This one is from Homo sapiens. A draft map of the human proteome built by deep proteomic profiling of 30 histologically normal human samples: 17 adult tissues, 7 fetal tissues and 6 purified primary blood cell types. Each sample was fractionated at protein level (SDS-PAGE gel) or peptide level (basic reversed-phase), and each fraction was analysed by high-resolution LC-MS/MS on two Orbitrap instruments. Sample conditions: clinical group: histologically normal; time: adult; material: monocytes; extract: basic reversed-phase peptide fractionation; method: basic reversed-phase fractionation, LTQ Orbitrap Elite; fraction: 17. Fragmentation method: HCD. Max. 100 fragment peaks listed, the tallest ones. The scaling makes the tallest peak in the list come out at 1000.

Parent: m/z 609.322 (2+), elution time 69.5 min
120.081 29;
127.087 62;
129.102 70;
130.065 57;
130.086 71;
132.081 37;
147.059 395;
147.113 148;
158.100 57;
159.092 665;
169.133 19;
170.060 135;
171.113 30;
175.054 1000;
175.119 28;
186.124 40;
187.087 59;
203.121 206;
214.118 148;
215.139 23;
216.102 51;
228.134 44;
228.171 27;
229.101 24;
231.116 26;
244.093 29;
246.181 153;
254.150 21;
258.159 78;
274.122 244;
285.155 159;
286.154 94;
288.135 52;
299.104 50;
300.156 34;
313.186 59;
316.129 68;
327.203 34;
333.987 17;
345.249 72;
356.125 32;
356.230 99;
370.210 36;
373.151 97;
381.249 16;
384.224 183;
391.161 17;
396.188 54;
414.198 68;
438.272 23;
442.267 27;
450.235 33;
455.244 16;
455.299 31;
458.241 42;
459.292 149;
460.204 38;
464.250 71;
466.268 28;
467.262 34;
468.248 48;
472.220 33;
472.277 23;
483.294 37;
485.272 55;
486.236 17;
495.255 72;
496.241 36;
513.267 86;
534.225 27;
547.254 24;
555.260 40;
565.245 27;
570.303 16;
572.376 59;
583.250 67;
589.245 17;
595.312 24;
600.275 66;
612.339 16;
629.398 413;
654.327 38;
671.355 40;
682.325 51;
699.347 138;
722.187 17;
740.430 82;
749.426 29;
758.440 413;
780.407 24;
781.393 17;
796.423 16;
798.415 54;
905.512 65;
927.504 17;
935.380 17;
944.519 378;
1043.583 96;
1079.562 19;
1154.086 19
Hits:
  [+43.0058]-MVWEGLNVVK (prob. 0.99)
Modified residues: carbamylation on the N-terminus | Elemental formula: C55H88N14O15S | Monoisotopic mass: 1216.6274 Da | Explained intensity: 69% | Backbone bonds with an ion: 9 of 9
Peak assignments: y1-H2O 129.102; y1-NH3 130.086; a1 147.059; y1 147.113; immonium W 159.092; internal-GL 171.113; b1 175.054; internal-NV-CO 186.124; internal-NV 214.118; internal-LN 228.134; y2-H2O 228.171; y2 246.181; internal-VW-CO 258.159; b2 274.122; internal-GLN 285.155; internal-VW 286.154; internal-WE-CO 288.135; internal-EGL 300.156; internal-NVV 313.186; internal-WE 316.129; internal-LNV 327.203; y3 345.249; internal-WEG 373.151; internal-GLNV 384.224; internal-EGLN 414.198; y4-NH3 442.267; y4 459.292; b3 460.204; y8-NH3++ 464.250; internal-VWEG 472.220; internal-WEGL 486.236; y5 572.376; b4 589.245; y6 629.398; y7-H2O 740.430; y7 758.440; y8 944.519; y9 1043.583